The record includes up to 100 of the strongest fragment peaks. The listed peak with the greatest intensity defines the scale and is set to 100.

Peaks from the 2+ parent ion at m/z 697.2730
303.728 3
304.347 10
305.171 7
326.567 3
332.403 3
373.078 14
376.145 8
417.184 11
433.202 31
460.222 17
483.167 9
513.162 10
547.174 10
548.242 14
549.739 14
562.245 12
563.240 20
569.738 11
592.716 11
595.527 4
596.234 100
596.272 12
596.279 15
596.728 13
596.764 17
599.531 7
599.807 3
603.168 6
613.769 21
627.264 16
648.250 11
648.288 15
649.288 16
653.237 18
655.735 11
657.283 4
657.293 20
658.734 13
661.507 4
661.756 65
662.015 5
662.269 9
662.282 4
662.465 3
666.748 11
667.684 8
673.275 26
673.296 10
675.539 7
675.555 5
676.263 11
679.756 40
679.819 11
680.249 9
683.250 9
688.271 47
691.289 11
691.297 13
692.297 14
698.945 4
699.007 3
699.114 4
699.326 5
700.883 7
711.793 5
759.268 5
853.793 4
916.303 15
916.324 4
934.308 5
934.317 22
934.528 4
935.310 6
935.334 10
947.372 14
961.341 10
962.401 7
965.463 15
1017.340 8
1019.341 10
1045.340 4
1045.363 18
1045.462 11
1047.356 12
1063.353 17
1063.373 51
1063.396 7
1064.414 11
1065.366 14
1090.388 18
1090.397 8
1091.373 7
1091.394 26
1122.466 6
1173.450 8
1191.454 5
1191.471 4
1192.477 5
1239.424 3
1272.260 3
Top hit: AMKEY[+79.9663]EEEER (99%)
Mods: phosphorylation on Y5 | Calculated mass: 1392.5269 Da | Error: +3.3 ppm | Bond coverage: 8 of 9 | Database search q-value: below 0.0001 | Taxon: Homo sapiens | Order not fixed by the main ion series: E9-R10
Matched peaks: y3 at 433.202 | b4 at 460.222 | y4 at 562.245 | y8^2 at 596.234 | parent-H3PO4^2 at 648.288 | y9-NH3^2 at 653.237 | y9^2 at 661.756 | y5-H2O at 673.275 | parent-H2O^2 at 688.271 | y5 at 691.289 | y6-H2O at 916.303 | y6 at 934.317 | b7 at 961.341 | y7-H2O at 1045.340 | y7 at 1063.353 | b8 at 1090.388 | y8-H2O at 1173.450 | y8 at 1191.454

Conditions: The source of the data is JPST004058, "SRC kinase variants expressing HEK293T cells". Species of origin: Homo sapiens. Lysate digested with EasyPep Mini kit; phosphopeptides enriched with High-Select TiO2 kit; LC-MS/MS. Conditions of this sample: strain: HEK293T; material: cell lysate; extract: TiO2 phosphopeptide enrichment. Cleavage enzyme: trypsin.